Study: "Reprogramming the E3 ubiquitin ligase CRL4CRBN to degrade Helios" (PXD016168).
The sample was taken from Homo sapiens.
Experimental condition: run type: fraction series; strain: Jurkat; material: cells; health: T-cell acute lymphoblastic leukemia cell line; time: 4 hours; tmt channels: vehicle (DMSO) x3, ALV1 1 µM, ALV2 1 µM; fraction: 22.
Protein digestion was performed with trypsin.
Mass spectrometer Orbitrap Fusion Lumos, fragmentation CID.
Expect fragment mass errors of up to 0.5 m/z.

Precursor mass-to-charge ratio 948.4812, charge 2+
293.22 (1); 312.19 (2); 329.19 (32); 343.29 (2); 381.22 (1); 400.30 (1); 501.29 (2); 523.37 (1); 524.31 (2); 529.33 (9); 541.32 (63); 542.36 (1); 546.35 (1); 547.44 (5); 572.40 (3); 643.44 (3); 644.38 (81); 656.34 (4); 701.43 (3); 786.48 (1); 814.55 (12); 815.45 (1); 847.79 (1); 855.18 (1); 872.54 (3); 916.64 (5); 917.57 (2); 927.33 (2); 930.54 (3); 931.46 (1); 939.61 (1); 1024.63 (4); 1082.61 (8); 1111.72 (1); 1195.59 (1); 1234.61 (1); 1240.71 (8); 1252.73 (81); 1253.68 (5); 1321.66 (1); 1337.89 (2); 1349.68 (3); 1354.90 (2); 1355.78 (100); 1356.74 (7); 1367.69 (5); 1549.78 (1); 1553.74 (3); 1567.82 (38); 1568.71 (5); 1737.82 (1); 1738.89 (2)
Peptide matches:
1. [TMT6plex]-LGEN[Deamidated]GLPISEDPDGPR (99%)
Formula: C78[13C]4H131N20[15N]O30
Calculated mass: 1894.9475 Da
Precursor mass error: +0.2 ppm
Share of listed intensity explained: 91%
Backbone bonds with an ion: 10 of 15
Protein match: POZ-, AT hook-, and zinc finger-containing protein 1 (PATZ1, Q9HBE1)
Position in protein: 331-346
Taxon: Homo sapiens
Measured neutral mass: 1894.948 Da
Residues the ladder does not order: P7-I8, S9-E10, P12-D13, G14-R16
Assigned peaks:
329.19	y3
541.32	y5
656.34	y6
872.54	y8
1082.61	y10
1252.73	y12
1367.69	y13
1553.74	y15
343.29	b1
400.30	b2
529.33	b3
644.38	b4
701.43	b5
814.55	b6
1024.63	b8
1240.71	b10
1355.78	b11
1567.82	b13
1234.61	y12-H2O
1349.68	y13-H2O
1337.89	b11-H2O
1549.78	b13-H2O
542.36	y5 isotope
815.45	b6 isotope
1253.68	y12 isotope
1356.74	b11 isotope
1568.71	b13 isotope